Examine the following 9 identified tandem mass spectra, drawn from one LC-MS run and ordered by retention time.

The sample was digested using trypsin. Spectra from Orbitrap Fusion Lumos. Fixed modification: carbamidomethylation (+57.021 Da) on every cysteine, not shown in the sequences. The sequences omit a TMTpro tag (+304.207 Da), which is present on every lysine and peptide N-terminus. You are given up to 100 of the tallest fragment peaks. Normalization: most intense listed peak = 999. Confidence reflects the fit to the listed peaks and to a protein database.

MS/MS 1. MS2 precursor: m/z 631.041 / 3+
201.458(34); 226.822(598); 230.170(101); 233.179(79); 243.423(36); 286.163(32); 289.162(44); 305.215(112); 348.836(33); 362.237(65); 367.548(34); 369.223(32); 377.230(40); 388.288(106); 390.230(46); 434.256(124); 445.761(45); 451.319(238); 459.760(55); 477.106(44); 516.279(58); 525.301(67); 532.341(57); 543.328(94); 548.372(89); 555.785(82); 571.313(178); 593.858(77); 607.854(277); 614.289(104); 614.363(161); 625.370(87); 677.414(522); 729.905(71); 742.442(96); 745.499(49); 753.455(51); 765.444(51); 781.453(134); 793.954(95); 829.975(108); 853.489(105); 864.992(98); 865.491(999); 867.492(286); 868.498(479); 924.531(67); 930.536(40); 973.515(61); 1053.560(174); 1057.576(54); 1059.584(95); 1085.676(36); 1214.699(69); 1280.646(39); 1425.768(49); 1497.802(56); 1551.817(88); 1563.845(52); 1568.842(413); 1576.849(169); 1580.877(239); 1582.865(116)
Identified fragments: intact tag (305.215); b1 (362.237); y1 (451.319); b2 (525.301); b4^2 (543.328); b5^2 (607.854); p-NH3^3 (625.370); y3 (677.414); y7^2 (765.444); b5 (1214.699)
Proposed peptide: GYQKEPEK (0.98)

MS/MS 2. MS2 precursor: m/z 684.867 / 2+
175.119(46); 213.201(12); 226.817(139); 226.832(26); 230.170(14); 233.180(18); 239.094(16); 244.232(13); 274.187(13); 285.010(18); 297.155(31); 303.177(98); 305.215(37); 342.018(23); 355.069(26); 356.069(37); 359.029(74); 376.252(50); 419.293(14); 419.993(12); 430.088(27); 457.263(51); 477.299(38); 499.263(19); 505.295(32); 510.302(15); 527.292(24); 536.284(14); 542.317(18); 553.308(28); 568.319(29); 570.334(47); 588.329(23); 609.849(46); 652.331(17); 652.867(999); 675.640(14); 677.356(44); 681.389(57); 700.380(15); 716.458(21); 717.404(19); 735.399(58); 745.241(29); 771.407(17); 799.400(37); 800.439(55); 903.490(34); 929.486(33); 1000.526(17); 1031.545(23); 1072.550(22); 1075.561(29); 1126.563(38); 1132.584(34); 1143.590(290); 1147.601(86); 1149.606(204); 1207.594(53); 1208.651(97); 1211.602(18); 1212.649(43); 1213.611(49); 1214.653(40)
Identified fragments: y1 (175.119); y2 (274.187); intact tag (305.215); b1 (376.252); a2 (477.299); b2 (505.295); y5-NH3 (553.308); y5 (570.334); b3-CH4SO (588.329); b3 (652.331); p-CH4SO^2 (652.867); y6-NH3 (700.380); y6 (717.404); b4-CH4SO (735.399); a4 (771.407); b4 (799.400); y7-CH4SO (800.439); b6-CH4SO (903.490); y8-CH4SO (929.486); b7-CH4SO (1031.545)
Proposed peptide: AEM(ox)FPAQVR (0.90)

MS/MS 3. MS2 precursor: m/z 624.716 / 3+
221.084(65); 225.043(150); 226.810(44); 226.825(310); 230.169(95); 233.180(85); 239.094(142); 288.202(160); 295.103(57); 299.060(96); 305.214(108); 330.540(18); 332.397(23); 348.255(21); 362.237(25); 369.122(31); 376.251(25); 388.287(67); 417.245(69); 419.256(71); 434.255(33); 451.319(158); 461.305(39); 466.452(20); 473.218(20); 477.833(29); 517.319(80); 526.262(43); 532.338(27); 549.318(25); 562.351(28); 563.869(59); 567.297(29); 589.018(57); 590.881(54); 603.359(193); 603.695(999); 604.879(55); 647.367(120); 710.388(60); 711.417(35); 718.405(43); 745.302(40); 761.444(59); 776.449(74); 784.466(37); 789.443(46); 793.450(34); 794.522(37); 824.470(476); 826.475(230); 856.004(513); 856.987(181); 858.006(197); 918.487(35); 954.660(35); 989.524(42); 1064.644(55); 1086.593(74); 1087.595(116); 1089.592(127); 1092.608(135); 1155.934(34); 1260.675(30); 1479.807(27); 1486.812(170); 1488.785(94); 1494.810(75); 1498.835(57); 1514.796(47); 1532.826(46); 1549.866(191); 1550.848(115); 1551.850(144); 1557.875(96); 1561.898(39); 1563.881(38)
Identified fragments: intact tag (305.214); b1 (419.256); y1 (451.319); y3^2 (477.833); b2 (532.338); y6-NH3^2 (604.879); b3 (647.367); b8^2 (711.417); b4 (718.405); a5 (761.444); b5 (789.443); b6 (918.487); y3 (954.660); b7 (989.524)
Proposed peptide: NLDAAEAKK (0.90)

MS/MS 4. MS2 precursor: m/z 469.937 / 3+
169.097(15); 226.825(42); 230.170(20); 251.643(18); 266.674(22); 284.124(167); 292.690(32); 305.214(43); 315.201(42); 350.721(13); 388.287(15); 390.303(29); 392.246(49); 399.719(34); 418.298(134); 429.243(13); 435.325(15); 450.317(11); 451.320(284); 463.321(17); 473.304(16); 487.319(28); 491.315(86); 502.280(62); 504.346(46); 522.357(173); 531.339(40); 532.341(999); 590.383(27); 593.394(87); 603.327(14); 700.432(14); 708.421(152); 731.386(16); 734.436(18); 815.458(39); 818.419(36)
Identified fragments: y4^2 (251.643); intact tag (305.214); b1 (392.246); a2 (463.321); b2-H2O (473.304); b2 (491.315); y4 (502.280); b3 (590.383); y5 (603.327); y7 (731.386); b5 (734.436); y8 (818.419)
Proposed peptide: SVVSGATPVMR (0.90)
Looks chimeric with: LNPADAAK, charge 3, m/z 469.95; its peaks: y1 (451.320); y2 (522.357); b2 (532.341); y3 (593.394); b4 (700.432); y4 (708.421); b5 (815.458)

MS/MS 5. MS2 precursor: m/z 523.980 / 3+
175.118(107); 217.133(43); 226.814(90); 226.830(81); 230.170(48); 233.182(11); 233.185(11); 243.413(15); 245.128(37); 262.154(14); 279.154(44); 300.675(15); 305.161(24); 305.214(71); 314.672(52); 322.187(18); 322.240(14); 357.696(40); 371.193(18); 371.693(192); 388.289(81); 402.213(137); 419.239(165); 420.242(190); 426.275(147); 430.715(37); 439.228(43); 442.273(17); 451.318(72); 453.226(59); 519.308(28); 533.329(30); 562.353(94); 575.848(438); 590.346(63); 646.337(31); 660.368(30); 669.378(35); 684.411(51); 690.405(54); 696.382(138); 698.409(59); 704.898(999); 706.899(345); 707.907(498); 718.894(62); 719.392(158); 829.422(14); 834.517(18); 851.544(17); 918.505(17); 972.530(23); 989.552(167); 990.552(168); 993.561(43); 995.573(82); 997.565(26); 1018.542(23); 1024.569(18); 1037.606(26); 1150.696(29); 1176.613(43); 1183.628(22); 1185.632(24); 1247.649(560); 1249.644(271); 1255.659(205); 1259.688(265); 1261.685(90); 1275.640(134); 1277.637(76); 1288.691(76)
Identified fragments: y1 (175.118); y2-NH3 (305.161); intact tag (305.214); y2 (322.187); y3-NH3 (402.213); y3 (419.239); b1 (420.242); y4^2 (426.275); y6^2 (519.308); b2 (533.329); a3 (562.353); y7^2 (575.848); b3 (590.346); b7^2 (698.409); b4 (719.392); y4-NH3 (834.517); y4 (851.544); y6 (1037.606); y7 (1150.696)
Proposed peptide: DLGEKPFR (0.99)

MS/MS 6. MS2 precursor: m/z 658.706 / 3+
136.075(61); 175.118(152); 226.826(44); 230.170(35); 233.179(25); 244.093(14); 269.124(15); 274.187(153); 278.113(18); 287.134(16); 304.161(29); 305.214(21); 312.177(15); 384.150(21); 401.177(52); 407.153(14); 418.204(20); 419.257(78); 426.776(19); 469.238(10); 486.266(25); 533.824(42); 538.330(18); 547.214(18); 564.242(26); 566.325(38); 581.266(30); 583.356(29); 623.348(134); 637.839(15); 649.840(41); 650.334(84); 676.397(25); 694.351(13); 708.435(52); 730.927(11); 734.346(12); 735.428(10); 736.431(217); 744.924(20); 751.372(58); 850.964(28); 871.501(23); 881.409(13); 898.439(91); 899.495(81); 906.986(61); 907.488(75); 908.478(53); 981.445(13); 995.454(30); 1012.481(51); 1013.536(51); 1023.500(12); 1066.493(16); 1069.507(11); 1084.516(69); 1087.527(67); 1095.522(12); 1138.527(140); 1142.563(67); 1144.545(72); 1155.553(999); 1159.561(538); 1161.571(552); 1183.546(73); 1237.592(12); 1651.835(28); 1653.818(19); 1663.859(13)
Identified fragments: y1 (175.118); y2 (274.187); intact tag (305.214); b2^2 (426.776); y4-NH3 (469.238); y4 (486.266); b4^2 (533.824); b5^2 (583.356); b6^2 (676.397); b7^2 (744.924); b9^2 (850.964); y7 (908.478); y8 (1023.500); y10 (1237.592)
Proposed peptide: KDVDVWHPDVR (0.90)
Looks chimeric with: NFGLYNER, charge 2, m/z 658.85; its peaks: y2 (304.161); y3 (418.204); b2 (566.325); y4 (581.266); b3 (623.348); y5 (694.351); b4 (736.431); y6 (751.372); y7 (898.439); b5 (899.495); b6 (1013.536)

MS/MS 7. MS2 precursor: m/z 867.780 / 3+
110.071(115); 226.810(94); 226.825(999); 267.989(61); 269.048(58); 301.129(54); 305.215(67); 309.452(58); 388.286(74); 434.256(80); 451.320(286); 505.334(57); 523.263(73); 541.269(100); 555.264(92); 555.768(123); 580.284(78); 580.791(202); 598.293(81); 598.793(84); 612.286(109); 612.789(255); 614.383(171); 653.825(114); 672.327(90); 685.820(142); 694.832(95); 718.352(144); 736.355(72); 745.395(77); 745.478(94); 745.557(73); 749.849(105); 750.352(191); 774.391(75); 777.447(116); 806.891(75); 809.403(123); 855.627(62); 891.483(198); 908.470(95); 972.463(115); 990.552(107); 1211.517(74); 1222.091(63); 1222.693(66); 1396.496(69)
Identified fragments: imm. H (110.071); intact tag (305.215); b1 (434.256); y1 (451.320); a2 (505.334); b6^2 (555.264); b6^2 13C (555.768); b7^2 (612.286); y2 (614.383); b8^2 (685.820); b9^2 (749.849); y3 (777.447); b4 (809.403); y4 (891.483); b5-CH4SO (908.470); b5 (972.463); y5 (990.552)
Proposed peptide: EVM(ox)EYHNFQLVNYYK (0.99)

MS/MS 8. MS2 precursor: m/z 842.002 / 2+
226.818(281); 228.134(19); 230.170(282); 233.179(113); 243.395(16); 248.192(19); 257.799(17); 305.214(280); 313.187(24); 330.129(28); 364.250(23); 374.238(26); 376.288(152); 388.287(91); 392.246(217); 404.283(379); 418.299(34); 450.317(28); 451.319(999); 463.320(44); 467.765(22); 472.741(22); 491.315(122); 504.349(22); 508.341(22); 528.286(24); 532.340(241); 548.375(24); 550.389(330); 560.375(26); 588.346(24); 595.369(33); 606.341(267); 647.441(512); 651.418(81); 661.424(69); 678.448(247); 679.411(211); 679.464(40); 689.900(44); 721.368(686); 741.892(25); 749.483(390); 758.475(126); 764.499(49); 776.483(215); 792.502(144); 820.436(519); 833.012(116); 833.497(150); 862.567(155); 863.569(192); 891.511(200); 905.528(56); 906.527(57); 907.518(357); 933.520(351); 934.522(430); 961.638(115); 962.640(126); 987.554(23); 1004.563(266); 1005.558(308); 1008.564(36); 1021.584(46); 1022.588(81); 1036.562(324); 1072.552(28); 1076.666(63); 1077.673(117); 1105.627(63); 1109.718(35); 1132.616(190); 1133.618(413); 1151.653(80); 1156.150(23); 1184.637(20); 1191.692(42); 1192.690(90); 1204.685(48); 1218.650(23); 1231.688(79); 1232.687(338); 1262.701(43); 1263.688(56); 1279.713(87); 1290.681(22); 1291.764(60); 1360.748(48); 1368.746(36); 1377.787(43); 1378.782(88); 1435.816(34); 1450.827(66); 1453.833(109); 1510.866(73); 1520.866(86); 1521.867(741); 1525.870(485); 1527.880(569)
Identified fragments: intact tag (305.214); a1 (376.288); b1 (404.283); y1 (451.319); a2 (504.349); b2 (532.340); y2 (550.389); y3 (647.441); a3 (651.418); b3 (679.411); y4-H2O (758.475); y4 (776.483); p-NH3^2 (833.497); y5 (891.511); b5 (907.518); a6 (1008.564); b6 (1036.562); a7 (1105.627); b7 (1133.618); y7 (1151.653); a8 (1204.685); b8 (1232.687); y8-NH3 (1262.701); y8 (1279.713)
Proposed peptide: VQFIDEPVK (0.98)
Looks chimeric with: SVDDVIAQVK, charge 2, m/z 841.50; its peaks: b2 (491.315); b3 (606.341); y3 (678.448); b4 (721.368); y4 (749.483); b5 (820.436); y5 (862.567); b6 (933.520); y6 (961.638); b7 (1004.563); y7 (1076.666); b8 (1132.616); y8 (1191.692); b9 (1231.688)

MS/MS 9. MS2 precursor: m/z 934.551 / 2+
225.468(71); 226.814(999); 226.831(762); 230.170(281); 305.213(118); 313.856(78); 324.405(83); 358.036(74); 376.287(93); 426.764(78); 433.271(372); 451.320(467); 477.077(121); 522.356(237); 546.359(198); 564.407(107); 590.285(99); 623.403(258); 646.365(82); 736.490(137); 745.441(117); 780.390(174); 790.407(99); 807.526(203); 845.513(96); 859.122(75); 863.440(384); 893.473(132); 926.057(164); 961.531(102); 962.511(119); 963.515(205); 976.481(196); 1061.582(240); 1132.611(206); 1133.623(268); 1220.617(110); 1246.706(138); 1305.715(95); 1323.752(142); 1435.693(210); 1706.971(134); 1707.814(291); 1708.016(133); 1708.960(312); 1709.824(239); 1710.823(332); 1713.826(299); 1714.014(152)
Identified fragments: intact tag (305.213); b1 (433.271); y1 (451.320); y2 (522.356); b2 (546.359); y3 (623.403); y4 (736.490); y5 (807.526); b5 (863.440); b6 (962.511); b7 (1061.582); b8 (1132.611); b8 13C (1133.623); y10-NH3 (1305.715)
Proposed peptide: QISDDVVALTAK (0.99)
Looks chimeric with: ESQMIWSLGASAER, charge 2, m/z 934.98; its peaks: y6 (590.285); b4 (780.390); y8 (790.407); b5 (893.473); y9 (976.481); y11 (1220.617); y13 (1435.693)